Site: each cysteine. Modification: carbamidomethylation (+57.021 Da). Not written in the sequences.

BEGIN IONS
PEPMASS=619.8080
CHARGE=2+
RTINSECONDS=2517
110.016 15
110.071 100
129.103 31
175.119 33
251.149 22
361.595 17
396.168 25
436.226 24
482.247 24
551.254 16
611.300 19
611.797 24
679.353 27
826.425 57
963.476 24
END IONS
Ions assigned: 110.071 = imm. H, 826.425 = y6, 175.119 = y1, 679.353 = y5, 396.168 = b3-NH3, 611.797 = precursor-NH3++ iso1, 963.476 = y7, 436.226 = y3, 482.247 = y7++, 611.300 = precursor-NH3++, 551.254 = y4
Interpretation: QFHFKDFNR
Probability: 0.99
Modified residues: none; Formula: C58H79N17O14; Precursor error: +1.8 ppm; Explained intensity: 81%; Backbone bonds with an ion: 6 of 8; From protein: Pterin-4-alpha-carbinolamine dehydratase (PCBD1, P61457); Organism: Homo sapiens; Neutral mass: 1237.601 Da

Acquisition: Biological source: Homo sapiens. Conditions of this sample: run type: fraction series; material: kidney cortex biopsy, pooled; fraction: gel slice 24. The proteins were cleaved with trypsin. The instrument in this experiment was Q Exactive HF.